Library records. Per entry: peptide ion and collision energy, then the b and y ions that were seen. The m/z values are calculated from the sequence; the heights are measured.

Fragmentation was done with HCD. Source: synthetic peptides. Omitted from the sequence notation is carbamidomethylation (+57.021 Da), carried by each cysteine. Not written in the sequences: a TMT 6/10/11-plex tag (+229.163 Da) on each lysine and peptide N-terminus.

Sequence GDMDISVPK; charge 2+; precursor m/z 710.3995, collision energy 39
287.192	5 "b1"
376.276	30 "y1"
402.219	23 "b2"
473.328	100 "y2"
533.259	6 "b3"
572.397	6 "y3"
648.286	60 "b4"
659.429	8 "y4"
761.370	17 "b5"
772.513	10 "y5"
848.402	40 "b6"
947.471	19 "b7"
1018.580	4 "y7"

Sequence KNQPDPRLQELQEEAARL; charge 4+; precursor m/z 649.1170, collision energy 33
415.268	4 "b3++"
430.277	1 "y4"
521.308	100 "b5++"
559.320	1 "y5"
688.362	1 "y6"
722.064	1 "b14+++"
769.422	1 "b16+++"
776.926	67 "y13++"
816.421	1 "y7"

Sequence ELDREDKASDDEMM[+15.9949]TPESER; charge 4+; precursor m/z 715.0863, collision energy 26
539.954	100 "b10+++"
578.297	100 "b11+++"
617.289	50 "y5"
747.685	50 "b15+++"

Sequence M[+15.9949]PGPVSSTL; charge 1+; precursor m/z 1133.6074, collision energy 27
377.206	43 "b1"
474.258	2 "b2"
531.280	8 "b3"
603.335	4 "y6"
660.356	1 "y7"
727.401	14 "b5"
757.409	100 "y8"
814.433	7 "b6"
901.465	7 "b7"
1002.513	7 "b8"

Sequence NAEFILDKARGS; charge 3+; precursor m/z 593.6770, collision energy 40
163.071	4 "y2"
319.172	6 "y3"
344.213	24 "b1"
374.237	100 "y5++"
390.210	10 "y4"
415.250	20 "b2"
431.751	4 "y6++"
488.293	7 "y7++"
544.293	76 "b3"
544.835	7 "y8++"
618.369	18 "y9++"
682.890	12 "y10++"
691.361	84 "b4"
695.411	11 "b8++"
718.409	9 "y11++"
730.929	11 "b9++"
747.467	16 "y5"
804.445	39 "b5"
862.494	11 "y6"
917.529	4 "b6"
975.578	18 "y7"
1032.556	22 "b7"
1088.662	5 "y8"
1235.731	7 "y9"

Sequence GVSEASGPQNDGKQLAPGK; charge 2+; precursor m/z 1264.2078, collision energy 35
287.192	8 "b1"
376.276	15 "y1"
386.260	10 "b2"
433.297	4 "y2"
473.292	7 "b3"
530.350	100 "y3"
601.387	28 "y4"
602.335	20 "b4"
673.372	18 "b5"
714.471	10 "y5"
760.404	18 "b6"
817.425	13 "b7"
842.530	8 "y6"
855.999	7 "y12++"
884.510	5 "y13++"
907.476	12 "b14++"
963.544	10 "y15++"
964.018	19 "b15++"
999.536	22 "b16++"
1042.537	6 "b9"
1071.581	7 "y17++"
1156.580	7 "b10"
1256.809	37 "y8"
1271.607	37 "b11"
1813.944	6 "b14"

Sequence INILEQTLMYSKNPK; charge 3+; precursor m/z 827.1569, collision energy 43
343.254	41 "b1"
376.276	34 "y1"
457.297	79 "b2"
472.818	4 "y4++"
473.328	100 "y2"
516.334	7 "y5++"
570.381	53 "b3"
587.371	18 "y3"
597.866	7 "y6++"
663.386	5 "y7++"
683.465	36 "b4"
719.928	4 "y8++"
770.452	2 "y9++"
812.508	30 "b5"
834.481	4 "y10++"
899.003	2 "y11++"
940.567	12 "b6"
944.629	5 "y4"
947.050	1 "b12++"
955.545	2 "y12++"
1004.071	2 "b13++"
1031.661	8 "y5"
1041.614	12 "b7"
1154.698	6 "b8"
1194.725	5 "y6"
1285.739	4 "b9"
1325.765	4 "y7"

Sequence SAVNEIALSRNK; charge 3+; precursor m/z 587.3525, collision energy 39
317.202	27 "b1"
323.714	2 "y3++"
367.230	6 "y4++"
376.276	33 "y1"
388.239	40 "b2"
423.772	6 "y5++"
487.308	38 "b3"
490.319	42 "y2"
515.832	40 "y7++"
580.353	6 "y8++"
601.351	48 "b4"
635.869	6 "b10++"
637.375	10 "y9++"
686.909	8 "y10++"
692.891	6 "b11++"
722.428	10 "y11++"
730.393	100 "b5"
733.452	4 "y4"
843.477	17 "b6"
846.536	6 "y5"
914.514	21 "b7"
917.573	10 "y6"
1027.599	4 "b8"
1030.657	4 "y7"
1273.743	4 "y9"